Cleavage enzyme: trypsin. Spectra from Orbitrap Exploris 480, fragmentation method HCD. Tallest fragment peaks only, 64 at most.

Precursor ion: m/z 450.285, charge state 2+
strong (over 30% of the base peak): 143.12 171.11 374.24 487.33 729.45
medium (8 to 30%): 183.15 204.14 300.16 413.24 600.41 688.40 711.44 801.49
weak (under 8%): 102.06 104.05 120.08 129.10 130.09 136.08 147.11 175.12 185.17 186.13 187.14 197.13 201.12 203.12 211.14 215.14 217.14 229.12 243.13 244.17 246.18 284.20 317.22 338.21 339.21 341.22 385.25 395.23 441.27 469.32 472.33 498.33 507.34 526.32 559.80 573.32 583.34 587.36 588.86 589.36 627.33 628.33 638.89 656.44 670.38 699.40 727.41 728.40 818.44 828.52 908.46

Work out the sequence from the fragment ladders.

Neutral precursor mass: 898.555 Da, from m/z 450.285 at charge 2+.

The y-ion series, read from the C-terminus, with a start of 19.018 (water plus a proton):
y1 147.11: +128.09 = K
y2 204.14: +57.03 = G
y3 317.22: +113.08 = L/I
y4 374.24: +57.02 = G
y5 487.33: +113.09 = L/I
y6 600.41: +113.08 = L/I
y7 729.45: +129.04 = E
y8 828.52: +99.07 = V
From: last y ion; to: whole peptide (MH+); difference: 71.04 = A

b-ion series, N-terminus onward, starting at 1.007 (a proton):
b2 171.11: +170.10 = maybe A + V, or G + L/I; order not shown
b3 300.16: +129.05 = E
b4 413.24: +113.08 = L/I
b5 526.32: +113.08 = L/I
b6 583.34: +57.02 = G
From the final b ion to the full peptide (MH+, water subtracted): 298.21 = an unresolved gap

AVEILGLGK is the matched peptide, and its calculated mass is 898.549 Da. Note that the steps do not separate L from I.

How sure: 99%
Marked peaks:
ion	m/z
a2	143.12
y7	729.45
b2	171.11
y4	374.24
y5	487.33
y6	600.41
y7-18	711.44
y2	204.14
b3	300.16
b4	413.24
y3	317.22
b4-18	395.23
y1-18	129.10
int EI-28	215.14
b5	526.32
y1	147.11
int VE	229.12
a5	498.33
int ILG	284.20
y8	828.52
int EI	243.13
int VE-28	201.12
imm. E	102.06
y5(2+)	244.17
y2-18	186.13
y1-17	130.09
a4	385.25
int LGLG	341.22
b6	583.34